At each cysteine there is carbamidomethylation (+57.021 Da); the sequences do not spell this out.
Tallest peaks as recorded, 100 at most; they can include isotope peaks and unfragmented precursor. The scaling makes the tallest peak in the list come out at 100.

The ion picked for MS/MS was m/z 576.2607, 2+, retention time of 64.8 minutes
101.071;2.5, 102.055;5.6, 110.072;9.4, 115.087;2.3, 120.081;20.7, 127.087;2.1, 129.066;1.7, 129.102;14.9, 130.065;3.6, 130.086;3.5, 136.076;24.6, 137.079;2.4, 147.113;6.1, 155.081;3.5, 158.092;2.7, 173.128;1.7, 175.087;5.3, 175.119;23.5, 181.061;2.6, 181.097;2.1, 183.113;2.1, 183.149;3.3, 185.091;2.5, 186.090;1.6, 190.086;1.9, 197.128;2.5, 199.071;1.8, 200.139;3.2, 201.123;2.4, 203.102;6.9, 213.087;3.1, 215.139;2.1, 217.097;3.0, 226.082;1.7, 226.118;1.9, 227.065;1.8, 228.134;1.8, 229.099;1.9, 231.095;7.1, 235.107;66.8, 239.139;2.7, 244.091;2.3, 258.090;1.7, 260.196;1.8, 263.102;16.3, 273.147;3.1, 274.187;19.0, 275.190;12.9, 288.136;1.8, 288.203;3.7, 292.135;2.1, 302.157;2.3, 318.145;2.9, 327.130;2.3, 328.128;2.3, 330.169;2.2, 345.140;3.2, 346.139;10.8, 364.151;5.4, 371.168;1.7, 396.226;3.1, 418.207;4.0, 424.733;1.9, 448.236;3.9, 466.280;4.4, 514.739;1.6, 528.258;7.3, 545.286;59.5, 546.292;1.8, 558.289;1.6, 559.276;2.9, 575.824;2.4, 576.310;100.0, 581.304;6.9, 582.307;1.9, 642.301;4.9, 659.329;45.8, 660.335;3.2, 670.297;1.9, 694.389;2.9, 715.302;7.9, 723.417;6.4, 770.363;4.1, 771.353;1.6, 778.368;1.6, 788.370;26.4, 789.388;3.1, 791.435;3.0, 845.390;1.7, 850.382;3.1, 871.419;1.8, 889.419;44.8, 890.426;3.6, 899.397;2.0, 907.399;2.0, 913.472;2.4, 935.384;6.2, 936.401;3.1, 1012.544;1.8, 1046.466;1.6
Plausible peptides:
- DFTENPCLR - very high, 99%
Modifications: only the fixed ones | Precursor error: -0.7 ppm | Explained intensity: 53% | Taxon: Mus musculus
Explained peaks: 175.119 y1; 288.203 y2; 448.236 y3; 545.286 y4; 273.147 y4++; 659.329 y5; 330.169 y5++; 788.370 y6; 889.419 y7; 263.102 b2; 364.151 b3; 158.092 y1-NH3; 528.258 y4-NH3; 642.301 y5-NH3; 770.363 y6-H2O; 346.139 b3-H2O; 235.107 a2; 203.102 internal-TE-CO; 213.087 internal-TE-H2O; 226.082 internal-EN-H2O; 231.095 internal-TE; 244.091 internal-EN; 258.090 internal-PC; 327.130 internal-TEN-H2O; 345.140 internal-TEN; 102.055 Imm-E; 120.081 Imm-F; 546.292 y4 13C; 660.335 y5 13C; 890.426 y7 13C

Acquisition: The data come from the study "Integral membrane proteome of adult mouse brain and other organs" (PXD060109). Organism(s): Mus musculus. Sample conditions: genotype: wild type; material: forebrain; extract: integral membrane fraction (carbonate-extracted); time: adult. The sample was digested using trypsin.